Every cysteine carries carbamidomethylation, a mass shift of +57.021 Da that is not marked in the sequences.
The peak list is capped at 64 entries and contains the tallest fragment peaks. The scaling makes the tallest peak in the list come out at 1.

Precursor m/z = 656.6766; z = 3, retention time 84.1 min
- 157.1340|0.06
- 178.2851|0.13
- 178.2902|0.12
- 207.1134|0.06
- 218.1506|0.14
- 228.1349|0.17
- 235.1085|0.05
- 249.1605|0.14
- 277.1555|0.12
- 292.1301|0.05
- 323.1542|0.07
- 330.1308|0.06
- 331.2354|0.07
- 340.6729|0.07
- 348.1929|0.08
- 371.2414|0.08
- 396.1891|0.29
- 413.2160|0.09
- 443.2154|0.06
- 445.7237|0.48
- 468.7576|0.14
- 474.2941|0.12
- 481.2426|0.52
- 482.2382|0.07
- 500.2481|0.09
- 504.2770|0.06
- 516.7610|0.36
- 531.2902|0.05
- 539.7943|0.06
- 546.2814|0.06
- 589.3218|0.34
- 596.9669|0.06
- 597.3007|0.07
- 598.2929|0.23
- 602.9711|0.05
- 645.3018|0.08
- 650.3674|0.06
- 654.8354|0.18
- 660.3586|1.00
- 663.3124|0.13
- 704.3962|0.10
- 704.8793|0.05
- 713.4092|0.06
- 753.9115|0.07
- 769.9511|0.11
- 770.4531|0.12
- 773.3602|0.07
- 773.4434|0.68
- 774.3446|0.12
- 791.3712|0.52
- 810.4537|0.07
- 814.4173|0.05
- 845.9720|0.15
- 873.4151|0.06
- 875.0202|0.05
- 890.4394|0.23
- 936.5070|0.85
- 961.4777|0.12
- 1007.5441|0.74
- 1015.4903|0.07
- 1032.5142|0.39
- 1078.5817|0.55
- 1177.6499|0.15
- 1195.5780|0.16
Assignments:
mz,ion
218.1506,y2 +AK
331.2354,y3 +I
474.2941,y4 +E[Methyl]
589.3218,y5 +D
660.3586,y6 +A
773.4434,y7 +L
936.5070,y8 +Y
468.7576,y8 2+
1007.5441,y9 +A
504.2770,y9 2+
1078.5817,y10 +A
539.7943,y10 2+
1177.6499,y11 +V
228.1349,b2 +VQ
413.2160,b4 +NA
500.2481,b5 +S
663.3124,b6 +Y
791.3712,b7 +Q
890.4394,b8 +V
961.4777,b9 +A
1032.5142,b10 +A
1195.5780,b11 +Y
396.1891,b4-NH3
482.2382,b5-H2O
645.3018,b6-H2O
773.3602,b7-H2O
774.3446,b7-NH3
873.4151,b8-NH3
1015.4903,b10-NH3
207.1134,internal AY-CO
235.1085,internal AY
249.1605,internal YL-CO
277.1555,internal YL
292.1301,internal YQ
330.1308,internal ADE[Methyl]
348.1929,internal AYL
443.2154,internal LADE[Methyl]
Leading candidate: VQNASYQVAAYLADE[Methyl]IAK
Confidence in the match: fairly high
Modifications: methylation on E15 | Calculated mass: 1967.0000 Da | Precursor mass error: +4.0 ppm | Share of listed intensity explained: 70%

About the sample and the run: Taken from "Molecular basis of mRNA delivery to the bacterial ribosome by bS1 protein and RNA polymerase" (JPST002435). Species of origin: Escherichia coli. Experimental condition: fraction: peptide SEC fraction 8. The digestion used trypsin. Spectra from Orbitrap Fusion Lumos, fragmentation method HCD.